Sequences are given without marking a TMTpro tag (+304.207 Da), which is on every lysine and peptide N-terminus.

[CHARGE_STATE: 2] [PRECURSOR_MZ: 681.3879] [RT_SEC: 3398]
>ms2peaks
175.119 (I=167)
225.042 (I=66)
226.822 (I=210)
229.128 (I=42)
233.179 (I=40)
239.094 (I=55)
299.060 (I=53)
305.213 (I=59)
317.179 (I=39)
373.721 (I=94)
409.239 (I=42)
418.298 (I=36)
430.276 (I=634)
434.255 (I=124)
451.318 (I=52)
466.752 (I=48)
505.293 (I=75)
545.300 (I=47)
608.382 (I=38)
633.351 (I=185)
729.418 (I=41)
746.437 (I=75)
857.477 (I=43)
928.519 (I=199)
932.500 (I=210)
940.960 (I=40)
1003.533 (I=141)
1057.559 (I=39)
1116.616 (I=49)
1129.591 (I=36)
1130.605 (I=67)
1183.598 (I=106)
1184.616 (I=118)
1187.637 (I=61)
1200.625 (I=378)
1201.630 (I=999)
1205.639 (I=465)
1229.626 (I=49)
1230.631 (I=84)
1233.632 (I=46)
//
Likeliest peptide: EAQLADAIAR
Conf.: 0.99
Mods: only the fixed ones | Formula: C52[13C]7H101N15[15N]2O19 | Mass error: -1.7 ppm | Cleavages seen: 9 of 9 | Residues the ladder does not order: none
Annotated peaks: y_1 (175.119), y_2-NH3 (229.128), intact tag (305.213), y_4 (430.276), b_1 (434.255), b_2 (505.293), y_5 (545.300), b_3 (633.351), y_7 (729.418), b_4 (746.437), y_8 (857.477), y_9 (928.519), b_6 (932.500), b_7 (1003.533), b_8 (1116.616)

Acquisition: Digestion was done with trypsin. The measurements were made on Orbitrap Fusion Lumos.